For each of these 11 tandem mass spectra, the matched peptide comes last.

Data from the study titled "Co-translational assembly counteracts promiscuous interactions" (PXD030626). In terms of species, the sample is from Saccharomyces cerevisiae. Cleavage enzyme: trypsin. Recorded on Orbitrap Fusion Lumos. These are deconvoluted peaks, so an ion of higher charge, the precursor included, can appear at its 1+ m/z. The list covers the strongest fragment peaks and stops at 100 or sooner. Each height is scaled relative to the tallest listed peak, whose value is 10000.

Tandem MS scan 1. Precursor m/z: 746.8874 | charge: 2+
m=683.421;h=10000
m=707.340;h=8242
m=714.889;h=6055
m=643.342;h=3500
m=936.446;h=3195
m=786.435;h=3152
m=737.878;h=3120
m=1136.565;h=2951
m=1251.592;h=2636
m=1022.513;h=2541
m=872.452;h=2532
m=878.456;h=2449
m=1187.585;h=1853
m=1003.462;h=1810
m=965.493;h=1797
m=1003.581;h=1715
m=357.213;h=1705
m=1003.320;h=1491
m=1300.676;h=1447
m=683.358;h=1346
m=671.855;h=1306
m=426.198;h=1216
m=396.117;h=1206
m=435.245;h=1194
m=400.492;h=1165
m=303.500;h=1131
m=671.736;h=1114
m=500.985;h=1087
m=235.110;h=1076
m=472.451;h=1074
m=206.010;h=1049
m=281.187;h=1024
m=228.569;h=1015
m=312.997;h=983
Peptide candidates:
1) KLDSLTQPSQM(ox)TK [0.90]
Modified residues: oxidation on M11; Monoisotopic mass: 1491.7603 Da; Mass error: -0.0 ppm; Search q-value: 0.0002; Measured neutral mass: 1491.760 Da
What each peak is: 357.21 b3, 643.34 y6-CH4SO, 707.34 y6, 714.89 parent-CH4SO^2, 737.88 parent-H2O^2, 786.44 b7, 872.45 y8-CH4SO, 936.45 y8, 1136.57 y10, 1187.59 y11-CH4SO, 1251.59 y11, 1300.68 y12-CH4SO

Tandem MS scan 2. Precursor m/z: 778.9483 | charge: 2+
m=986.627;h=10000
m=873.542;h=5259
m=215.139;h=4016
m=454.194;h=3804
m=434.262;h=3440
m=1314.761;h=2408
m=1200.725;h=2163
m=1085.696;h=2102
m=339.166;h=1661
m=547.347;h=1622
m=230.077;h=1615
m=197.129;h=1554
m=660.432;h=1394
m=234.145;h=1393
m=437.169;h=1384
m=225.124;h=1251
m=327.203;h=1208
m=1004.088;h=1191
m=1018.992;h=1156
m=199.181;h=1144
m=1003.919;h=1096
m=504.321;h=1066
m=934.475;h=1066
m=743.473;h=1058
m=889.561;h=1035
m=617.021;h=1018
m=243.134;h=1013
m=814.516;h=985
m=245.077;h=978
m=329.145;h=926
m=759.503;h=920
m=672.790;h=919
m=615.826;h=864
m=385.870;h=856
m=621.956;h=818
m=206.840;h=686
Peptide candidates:
1) ELNDVINVLISLSK [0.99]
Modified residues: none; Monoisotopic mass: 1555.8821 Da; Mass error: -0.0 ppm; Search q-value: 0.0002; Measured neutral mass: 1555.882 Da
What each peak is: 215.14 a2, 225.12 b2-H2O, 230.08 ND internal, 234.15 y2, 243.13 b2, 327.20 VIN internal, 329.15 NDV internal, 339.17 b3-H2O, 434.26 y4, 454.19 b4-H2O, 547.35 y5, 660.43 y6, 759.50 y7, 873.54 y8, 986.63 y9, 1085.70 y10, 1200.73 y11, 1314.76 y12

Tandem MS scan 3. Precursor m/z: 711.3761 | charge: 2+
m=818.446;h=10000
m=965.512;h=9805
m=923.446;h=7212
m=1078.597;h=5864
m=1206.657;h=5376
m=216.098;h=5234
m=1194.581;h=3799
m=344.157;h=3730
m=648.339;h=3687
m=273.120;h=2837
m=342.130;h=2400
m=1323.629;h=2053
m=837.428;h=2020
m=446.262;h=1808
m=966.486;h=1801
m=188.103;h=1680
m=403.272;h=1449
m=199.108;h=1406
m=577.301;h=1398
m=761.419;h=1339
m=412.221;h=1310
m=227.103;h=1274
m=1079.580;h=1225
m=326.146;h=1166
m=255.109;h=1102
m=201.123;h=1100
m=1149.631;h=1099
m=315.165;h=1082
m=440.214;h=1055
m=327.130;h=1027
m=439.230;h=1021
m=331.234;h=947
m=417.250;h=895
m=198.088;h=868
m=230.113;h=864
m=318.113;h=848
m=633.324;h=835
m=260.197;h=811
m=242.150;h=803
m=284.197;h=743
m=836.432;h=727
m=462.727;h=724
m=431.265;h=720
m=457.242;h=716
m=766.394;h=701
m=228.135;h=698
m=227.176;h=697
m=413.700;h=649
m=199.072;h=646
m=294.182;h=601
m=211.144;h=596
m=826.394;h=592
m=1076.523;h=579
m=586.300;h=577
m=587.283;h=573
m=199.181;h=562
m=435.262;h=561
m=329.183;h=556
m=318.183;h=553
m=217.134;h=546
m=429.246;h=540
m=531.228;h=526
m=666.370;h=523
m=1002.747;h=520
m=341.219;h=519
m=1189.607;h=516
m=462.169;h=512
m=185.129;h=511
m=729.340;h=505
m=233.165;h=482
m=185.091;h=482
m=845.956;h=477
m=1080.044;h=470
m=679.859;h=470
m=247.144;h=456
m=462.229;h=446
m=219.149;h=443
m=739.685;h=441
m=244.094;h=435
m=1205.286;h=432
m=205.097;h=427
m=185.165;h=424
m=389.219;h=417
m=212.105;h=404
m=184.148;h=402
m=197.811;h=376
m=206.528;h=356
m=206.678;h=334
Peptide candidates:
1) NTGALFGIAMDALK [0.99]
Modified residues: none; Monoisotopic mass: 1420.7384 Da; Mass error: -0.6 ppm; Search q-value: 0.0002; Measured neutral mass: 1420.738 Da
What each peak is: 185.13 AL internal, 188.10 a2, 198.09 b2-H2O, 199.07 b2-NH3, 205.10 FG internal, 212.11 TGA-H2O internal, 216.10 b2, 230.11 TGA internal, 242.15 GAL internal, 255.11 b3-H2O, 260.20 y2, 273.12 b3, 318.11 AMD internal, 318.18 LFG internal, 326.15 b4-H2O, 327.13 b4-NH3, 331.23 y3, 344.16 b4, 389.22 GALF internal, 429.25 a5, 431.27 LFGI internal, 439.23 b5-H2O, 440.21 b5-NH3, 446.26 y4, 457.24 b5, 577.30 y5, 586.30 b6-H2O, 587.28 b6-NH3, 648.34 y6, 761.42 y7, 818.45 y8, 965.51 y9, 1078.60 y10, 1149.63 y11, 1206.66 y12

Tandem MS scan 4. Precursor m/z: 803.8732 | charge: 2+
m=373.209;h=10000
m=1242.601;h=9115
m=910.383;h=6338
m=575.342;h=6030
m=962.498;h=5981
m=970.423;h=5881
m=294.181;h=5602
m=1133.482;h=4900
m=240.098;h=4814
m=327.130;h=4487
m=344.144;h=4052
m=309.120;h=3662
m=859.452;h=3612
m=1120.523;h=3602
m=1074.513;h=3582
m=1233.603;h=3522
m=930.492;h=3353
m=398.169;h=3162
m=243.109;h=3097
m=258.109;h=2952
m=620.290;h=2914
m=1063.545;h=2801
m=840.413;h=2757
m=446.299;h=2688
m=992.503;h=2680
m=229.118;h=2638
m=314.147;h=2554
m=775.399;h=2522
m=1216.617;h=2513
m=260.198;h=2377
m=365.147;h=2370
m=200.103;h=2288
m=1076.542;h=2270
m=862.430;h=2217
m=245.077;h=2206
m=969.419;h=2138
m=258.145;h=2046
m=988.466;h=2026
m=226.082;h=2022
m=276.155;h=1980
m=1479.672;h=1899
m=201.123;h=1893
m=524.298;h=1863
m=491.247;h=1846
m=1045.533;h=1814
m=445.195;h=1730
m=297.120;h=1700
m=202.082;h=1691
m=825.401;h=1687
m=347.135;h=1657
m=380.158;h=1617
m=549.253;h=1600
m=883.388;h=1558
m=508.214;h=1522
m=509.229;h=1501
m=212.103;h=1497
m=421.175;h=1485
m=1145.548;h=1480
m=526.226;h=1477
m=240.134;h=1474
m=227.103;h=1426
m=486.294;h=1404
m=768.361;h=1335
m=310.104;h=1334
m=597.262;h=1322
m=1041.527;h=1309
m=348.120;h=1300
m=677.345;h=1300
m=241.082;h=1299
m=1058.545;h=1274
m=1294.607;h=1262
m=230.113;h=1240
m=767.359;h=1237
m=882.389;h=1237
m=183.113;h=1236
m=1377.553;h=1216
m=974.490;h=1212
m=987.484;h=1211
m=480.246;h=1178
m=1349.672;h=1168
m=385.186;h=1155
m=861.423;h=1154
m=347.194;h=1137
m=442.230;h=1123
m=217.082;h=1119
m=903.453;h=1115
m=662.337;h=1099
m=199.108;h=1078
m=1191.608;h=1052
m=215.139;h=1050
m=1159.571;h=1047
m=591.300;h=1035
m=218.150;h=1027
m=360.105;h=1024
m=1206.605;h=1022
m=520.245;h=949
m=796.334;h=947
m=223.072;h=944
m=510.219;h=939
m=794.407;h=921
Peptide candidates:
1) NSYPASFYSVNTEK [0.90]
Modified residues: none; Monoisotopic mass: 1605.7311 Da; Mass error: +0.5 ppm; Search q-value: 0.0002; Measured neutral mass: 1605.732 Da
What each peak is: 202.08 b2, 258.15 y2-H2O, 276.16 y2, 347.14 b3-H2O, 348.12 b3-NH3, 365.15 b3, 491.25 y4, 677.35 y6, 840.41 y7, 987.48 y8, 1074.51 y9, 1145.55 y10, 1242.60 y11

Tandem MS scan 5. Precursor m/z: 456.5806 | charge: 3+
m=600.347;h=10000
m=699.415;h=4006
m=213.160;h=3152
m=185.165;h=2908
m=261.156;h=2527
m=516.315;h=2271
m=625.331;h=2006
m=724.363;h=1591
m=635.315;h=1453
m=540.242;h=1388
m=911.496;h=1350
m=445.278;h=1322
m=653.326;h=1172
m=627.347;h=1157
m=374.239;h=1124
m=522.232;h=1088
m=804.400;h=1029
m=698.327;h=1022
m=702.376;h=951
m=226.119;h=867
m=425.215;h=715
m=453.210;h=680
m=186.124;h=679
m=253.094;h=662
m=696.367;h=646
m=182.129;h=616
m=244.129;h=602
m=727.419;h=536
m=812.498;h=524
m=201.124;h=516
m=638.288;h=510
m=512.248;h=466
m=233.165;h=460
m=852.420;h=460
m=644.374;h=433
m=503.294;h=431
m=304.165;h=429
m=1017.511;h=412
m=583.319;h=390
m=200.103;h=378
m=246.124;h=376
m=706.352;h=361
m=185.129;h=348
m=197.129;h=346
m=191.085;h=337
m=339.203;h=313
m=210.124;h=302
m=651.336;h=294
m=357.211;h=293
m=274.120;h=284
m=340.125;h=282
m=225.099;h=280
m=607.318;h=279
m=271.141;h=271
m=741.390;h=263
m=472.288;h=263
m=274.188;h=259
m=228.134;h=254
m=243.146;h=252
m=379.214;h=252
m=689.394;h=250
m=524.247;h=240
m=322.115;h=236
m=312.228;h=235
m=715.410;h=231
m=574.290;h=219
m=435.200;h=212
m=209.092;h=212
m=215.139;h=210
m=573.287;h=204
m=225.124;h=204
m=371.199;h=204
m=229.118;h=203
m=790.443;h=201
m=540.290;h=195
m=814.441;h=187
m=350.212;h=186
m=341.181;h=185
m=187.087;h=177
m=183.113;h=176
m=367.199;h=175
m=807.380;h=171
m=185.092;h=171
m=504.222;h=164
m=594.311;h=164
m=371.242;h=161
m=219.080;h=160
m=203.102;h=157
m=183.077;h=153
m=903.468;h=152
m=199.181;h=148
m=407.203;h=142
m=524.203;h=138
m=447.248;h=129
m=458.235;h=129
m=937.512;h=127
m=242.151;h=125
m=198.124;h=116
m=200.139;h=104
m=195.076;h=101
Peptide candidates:
1) SLDHSIAQAAINK [0.99]
Modified residues: none; Monoisotopic mass: 1366.7205 Da; Mass error: -0.4 ppm; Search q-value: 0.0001; Measured neutral mass: 1366.720 Da
What each peak is: 183.11 b2-H2O, 201.12 b2, 243.15 y2-H2O, 244.13 y2-NH3, 261.16 y2, 271.14 AQA internal, 322.12 DHS-H2O internal, 340.13 DHS internal, 357.21 y3-NH3, 374.24 y3, 425.22 a4, 435.20 b4-H2O, 445.28 y4, 453.21 b4, 512.25 a5, 516.32 y5, 522.23 b5-H2O, 540.24 b5, 625.33 a6, 627.35 y6-NH3, 635.32 b6-H2O, 644.37 y6, 653.33 b6, 696.37 a7, 706.35 b7-H2O, 715.41 y7, 724.36 b7, 852.42 b8

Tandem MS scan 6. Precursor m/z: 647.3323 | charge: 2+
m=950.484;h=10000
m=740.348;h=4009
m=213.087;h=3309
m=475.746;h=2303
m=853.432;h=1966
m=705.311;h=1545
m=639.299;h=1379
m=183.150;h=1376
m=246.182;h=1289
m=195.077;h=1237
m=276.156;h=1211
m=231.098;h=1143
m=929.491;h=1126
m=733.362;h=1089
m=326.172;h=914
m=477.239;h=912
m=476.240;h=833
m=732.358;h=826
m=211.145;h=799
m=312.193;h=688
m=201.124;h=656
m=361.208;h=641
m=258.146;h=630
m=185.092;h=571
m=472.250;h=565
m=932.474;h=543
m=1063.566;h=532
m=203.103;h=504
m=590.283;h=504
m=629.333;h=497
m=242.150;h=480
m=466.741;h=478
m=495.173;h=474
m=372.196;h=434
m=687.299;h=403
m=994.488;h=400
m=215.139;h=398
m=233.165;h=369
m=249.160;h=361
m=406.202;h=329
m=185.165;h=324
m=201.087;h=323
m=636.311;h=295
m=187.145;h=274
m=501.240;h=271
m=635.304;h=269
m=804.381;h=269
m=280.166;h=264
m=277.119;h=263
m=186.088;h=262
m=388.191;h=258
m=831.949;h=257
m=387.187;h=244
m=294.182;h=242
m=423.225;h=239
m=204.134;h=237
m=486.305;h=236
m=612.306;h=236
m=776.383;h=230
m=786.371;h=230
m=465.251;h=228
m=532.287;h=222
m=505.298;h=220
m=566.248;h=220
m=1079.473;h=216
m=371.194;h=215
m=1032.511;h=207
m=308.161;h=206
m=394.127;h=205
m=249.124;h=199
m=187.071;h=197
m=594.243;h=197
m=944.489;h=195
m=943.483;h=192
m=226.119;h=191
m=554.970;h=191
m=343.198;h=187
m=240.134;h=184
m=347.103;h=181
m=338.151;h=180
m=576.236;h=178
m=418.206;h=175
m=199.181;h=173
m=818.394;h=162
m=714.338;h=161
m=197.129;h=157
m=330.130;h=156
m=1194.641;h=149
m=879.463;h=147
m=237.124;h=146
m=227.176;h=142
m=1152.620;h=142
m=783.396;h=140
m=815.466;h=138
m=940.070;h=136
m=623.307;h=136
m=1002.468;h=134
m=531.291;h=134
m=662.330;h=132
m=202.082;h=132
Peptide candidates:
1) ETLPLTYDDVK [0.99]
Modified residues: none; Monoisotopic mass: 1292.6500 Da; Mass error: +0.0 ppm; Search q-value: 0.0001; Measured neutral mass: 1292.650 Da
What each peak is: 183.15 LP-CO internal, 187.15 TL-CO internal, 197.13 TL-H2O internal, 203.10 a2, 211.15 LP internal, 213.09 b2-H2O, 215.14 TL internal, 231.10 b2, 246.18 y2, 294.18 TLP-H2O internal, 312.19 TLP internal, 326.17 b3-H2O, 330.13 DDV internal, 343.20 y3-H2O, 361.21 y3, 394.13 YDD internal, 423.23 b4-H2O, 466.74 y8-H2O^2, 475.75 y8^2, 476.24 y4, 495.17 TYDD internal, 532.29 y9^2, 590.28 PLTYD internal, 639.30 y5, 705.31 PLTYDD internal, 740.35 y6, 853.43 y7, 932.47 y8-H2O, 950.48 y8, 1063.57 y9

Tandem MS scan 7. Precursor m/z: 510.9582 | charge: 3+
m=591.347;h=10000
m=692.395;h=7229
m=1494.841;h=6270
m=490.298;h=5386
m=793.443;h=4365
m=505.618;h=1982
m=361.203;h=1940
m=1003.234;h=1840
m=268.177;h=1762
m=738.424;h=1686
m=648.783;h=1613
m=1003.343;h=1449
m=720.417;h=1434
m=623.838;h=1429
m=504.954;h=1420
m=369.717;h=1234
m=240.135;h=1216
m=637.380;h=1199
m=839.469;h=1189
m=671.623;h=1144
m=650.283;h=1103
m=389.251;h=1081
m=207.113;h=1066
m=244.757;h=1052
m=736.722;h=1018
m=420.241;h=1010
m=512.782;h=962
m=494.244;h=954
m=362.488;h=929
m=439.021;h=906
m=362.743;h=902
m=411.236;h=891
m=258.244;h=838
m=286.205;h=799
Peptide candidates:
1) KRPPTGTTTTTTIR [0.99]
Modified residues: none; Monoisotopic mass: 1529.8526 Da; Mass error: +0.1 ppm; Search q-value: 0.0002; Measured neutral mass: 1529.853 Da
What each peak is: 268.18 b2-NH3, 361.20 b7-NH3^2, 369.72 b7^2, 389.25 y3, 411.24 b8-H2O^2, 420.24 b8^2, 490.30 y4, 504.95 parent-H2O^3, 591.35 y5, 623.84 y12^2, 637.38 b6, 692.40 y6, 720.42 b7-H2O, 738.42 b7, 793.44 y7, 839.47 b8

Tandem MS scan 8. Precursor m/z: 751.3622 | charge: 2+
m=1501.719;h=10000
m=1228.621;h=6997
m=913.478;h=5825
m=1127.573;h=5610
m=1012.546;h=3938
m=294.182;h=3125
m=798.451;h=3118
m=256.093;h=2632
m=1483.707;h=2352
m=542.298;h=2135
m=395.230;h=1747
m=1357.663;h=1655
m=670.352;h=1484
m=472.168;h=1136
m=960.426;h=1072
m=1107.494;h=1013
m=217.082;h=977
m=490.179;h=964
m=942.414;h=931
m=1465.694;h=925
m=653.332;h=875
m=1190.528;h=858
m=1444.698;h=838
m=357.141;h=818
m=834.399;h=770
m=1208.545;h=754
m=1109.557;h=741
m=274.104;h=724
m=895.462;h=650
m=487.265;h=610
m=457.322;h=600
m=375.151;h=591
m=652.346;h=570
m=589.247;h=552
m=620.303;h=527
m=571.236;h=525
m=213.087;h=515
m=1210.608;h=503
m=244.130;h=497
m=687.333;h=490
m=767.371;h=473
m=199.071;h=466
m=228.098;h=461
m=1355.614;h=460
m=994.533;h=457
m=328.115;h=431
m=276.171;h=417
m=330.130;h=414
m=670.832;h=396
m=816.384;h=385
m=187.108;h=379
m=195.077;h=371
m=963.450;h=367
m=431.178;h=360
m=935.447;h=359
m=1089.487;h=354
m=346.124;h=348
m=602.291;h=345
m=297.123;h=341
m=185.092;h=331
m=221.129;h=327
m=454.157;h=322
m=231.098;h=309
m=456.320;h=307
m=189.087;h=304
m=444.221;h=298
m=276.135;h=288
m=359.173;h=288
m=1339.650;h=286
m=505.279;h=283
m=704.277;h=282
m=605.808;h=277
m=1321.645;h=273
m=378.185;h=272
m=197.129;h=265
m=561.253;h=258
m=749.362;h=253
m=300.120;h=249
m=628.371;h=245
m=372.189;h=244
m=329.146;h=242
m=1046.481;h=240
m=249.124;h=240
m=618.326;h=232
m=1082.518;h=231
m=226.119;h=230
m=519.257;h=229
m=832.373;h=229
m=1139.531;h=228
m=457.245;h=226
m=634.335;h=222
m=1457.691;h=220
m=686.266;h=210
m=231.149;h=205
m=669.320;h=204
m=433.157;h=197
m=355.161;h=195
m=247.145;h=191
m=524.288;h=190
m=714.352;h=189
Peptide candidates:
1) GSETDVDKQFTFK [0.99]
Modified residues: none; Monoisotopic mass: 1500.7096 Da; Mass error: +0.1 ppm; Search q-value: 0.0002; Measured neutral mass: 1500.710 Da
What each peak is: 189.09 SE-CO internal, 199.07 SE-H2O internal, 213.09 ET-H2O internal, 217.08 SE internal, 221.13 FT-CO internal, 231.10 ET internal, 244.13 DK internal, 249.12 FT internal, 256.09 b3-H2O, 274.10 b3, 276.14 QF internal, 276.17 y2-H2O, 294.18 y2, 328.12 ETD-H2O internal, 330.13 DVD internal, 346.12 ETD internal, 357.14 b4-H2O, 372.19 DKQ internal, 375.15 b4, 395.23 y3, 431.18 TDVD internal, 433.16 SETD internal, 457.25 y7^2, 472.17 b5-H2O, 490.18 b5, 505.28 KQFT internal, 519.26 DKQF internal, 524.29 y4-H2O, 542.30 y4, 561.25 a6, 571.24 b6-H2O, 589.25 b6, 605.81 y10-H2O^2, 652.35 y5-H2O, 653.33 y5-NH3, 670.35 y5, 686.27 b7-H2O, 704.28 b7, 798.45 y6, 832.37 b8, 895.46 y7-H2O, 913.48 y7, 942.41 b9-H2O, 960.43 b9, 994.53 y8-H2O, 1012.55 y8, 1089.49 b10-H2O, 1107.49 b10, 1109.56 y9-H2O, 1127.57 y9, 1190.53 b11-H2O, 1208.55 b11, 1210.61 y10-H2O, 1228.62 y10, 1339.65 y11-H2O, 1355.61 b12, 1357.66 y11, 1444.70 y12, 1501.72 parent

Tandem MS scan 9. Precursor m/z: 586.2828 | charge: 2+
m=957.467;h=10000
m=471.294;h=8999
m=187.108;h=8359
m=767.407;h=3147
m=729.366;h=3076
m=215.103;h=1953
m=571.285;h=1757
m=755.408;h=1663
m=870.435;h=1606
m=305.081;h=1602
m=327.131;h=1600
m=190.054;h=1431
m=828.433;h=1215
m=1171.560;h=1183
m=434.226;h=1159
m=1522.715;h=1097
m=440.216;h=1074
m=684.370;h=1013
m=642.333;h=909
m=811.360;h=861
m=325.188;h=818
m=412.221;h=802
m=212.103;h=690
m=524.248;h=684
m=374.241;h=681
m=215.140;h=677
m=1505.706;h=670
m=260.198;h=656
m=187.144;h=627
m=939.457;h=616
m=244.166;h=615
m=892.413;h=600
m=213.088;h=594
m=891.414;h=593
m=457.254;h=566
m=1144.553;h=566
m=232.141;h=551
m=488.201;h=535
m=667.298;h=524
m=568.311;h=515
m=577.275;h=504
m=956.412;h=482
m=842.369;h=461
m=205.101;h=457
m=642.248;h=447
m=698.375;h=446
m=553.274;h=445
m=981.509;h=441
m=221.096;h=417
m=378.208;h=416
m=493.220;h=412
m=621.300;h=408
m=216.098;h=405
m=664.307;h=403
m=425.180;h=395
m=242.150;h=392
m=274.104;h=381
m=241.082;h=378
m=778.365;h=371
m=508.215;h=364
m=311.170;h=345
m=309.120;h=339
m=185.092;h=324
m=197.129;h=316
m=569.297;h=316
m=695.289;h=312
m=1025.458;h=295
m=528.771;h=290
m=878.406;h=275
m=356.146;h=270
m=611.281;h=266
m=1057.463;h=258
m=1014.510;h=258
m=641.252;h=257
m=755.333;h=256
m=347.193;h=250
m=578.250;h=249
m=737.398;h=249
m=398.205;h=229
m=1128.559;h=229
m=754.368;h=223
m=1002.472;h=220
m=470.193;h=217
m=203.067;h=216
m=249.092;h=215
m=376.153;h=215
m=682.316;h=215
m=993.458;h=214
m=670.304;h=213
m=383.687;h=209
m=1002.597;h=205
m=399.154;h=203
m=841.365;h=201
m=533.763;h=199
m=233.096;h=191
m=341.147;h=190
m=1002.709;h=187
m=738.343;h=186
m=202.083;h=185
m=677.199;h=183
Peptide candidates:
1) DVSDAIHSAEK [0.99]
Modified residues: none; Monoisotopic mass: 1170.5517 Da; Mass error: -0.5 ppm; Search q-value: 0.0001; Measured neutral mass: 1170.551 Da
What each peak is: 187.11 a2, 215.10 b2, 274.10 SDA internal, 347.19 y3, 378.21 y7^2, 399.15 b4-H2O, 425.18 HSAE internal, 434.23 y4, 470.19 b5-H2O, 488.20 b5, 528.77 y10^2, 553.27 y5-H2O, 571.29 y5, 577.28 parent-H2O^2, 684.37 y6, 737.40 y7-H2O, 738.34 b7, 755.41 y7, 870.44 y8, 878.41 b9-H2O, 939.46 y9-H2O, 957.47 y9, 1025.46 b10, 1171.56 parent

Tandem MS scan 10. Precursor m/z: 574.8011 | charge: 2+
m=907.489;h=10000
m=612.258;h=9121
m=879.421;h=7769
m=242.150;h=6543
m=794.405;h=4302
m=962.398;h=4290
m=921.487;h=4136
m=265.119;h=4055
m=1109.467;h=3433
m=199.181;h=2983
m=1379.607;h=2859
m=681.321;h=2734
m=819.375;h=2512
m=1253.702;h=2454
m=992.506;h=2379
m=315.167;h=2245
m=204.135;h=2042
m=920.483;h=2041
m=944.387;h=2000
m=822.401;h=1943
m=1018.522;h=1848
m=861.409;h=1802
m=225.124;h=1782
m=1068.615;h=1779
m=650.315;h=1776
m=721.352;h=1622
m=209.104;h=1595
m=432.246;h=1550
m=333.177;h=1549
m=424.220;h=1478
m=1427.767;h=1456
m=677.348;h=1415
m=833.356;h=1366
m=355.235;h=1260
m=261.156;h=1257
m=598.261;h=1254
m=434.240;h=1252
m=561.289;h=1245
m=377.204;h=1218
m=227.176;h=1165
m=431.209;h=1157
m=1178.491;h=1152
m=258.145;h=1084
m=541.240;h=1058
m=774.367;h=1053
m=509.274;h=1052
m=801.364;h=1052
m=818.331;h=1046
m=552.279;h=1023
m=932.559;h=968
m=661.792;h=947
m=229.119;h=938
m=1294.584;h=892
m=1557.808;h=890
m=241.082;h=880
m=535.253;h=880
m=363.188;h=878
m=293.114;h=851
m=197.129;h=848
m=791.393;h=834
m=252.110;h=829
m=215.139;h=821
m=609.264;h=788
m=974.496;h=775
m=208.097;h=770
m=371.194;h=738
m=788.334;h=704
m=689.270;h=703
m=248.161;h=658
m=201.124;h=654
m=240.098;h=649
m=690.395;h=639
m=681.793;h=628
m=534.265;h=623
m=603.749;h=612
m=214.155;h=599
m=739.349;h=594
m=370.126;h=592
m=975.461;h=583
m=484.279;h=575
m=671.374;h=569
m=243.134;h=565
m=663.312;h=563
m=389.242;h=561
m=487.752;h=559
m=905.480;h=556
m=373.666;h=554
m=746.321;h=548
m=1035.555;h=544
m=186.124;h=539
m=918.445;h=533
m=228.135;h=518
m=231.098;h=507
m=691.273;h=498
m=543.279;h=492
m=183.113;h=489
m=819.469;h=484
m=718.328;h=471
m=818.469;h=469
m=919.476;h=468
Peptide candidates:
1) GVIGTASEWTK [0.90]
Modified residues: none; Monoisotopic mass: 1147.5873 Da; Mass error: +0.3 ppm; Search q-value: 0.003; Measured neutral mass: 1147.588 Da
What each peak is: 248.16 y2, 431.21 y8-H2O^2, 434.24 y3, 487.75 y9-H2O^2, 650.32 y5, 721.35 y6, 822.40 y7, 861.41 y8-H2O, 879.42 y8, 974.50 y9-H2O, 992.51 y9

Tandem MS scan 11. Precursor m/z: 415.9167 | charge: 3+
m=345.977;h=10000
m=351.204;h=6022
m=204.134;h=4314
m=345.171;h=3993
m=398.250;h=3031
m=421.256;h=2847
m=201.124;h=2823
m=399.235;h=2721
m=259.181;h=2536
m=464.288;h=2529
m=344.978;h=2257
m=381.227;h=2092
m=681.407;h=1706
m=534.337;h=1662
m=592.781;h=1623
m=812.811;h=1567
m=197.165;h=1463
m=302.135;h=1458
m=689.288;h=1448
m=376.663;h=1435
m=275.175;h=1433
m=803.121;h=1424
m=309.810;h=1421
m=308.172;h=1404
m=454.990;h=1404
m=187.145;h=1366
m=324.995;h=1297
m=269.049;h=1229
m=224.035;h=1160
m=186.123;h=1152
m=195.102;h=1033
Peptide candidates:
1) ILHGLFTLFGK [0.99]
Modified residues: none; Monoisotopic mass: 1244.7281 Da; Mass error: +0.1 ppm; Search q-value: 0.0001; Measured neutral mass: 1244.728 Da
What each peak is: 186.12 y2-H2O, 204.13 y2, 308.17 LHG internal, 351.20 y3, 421.26 b4, 464.29 y4, 534.34 b5, 681.41 b6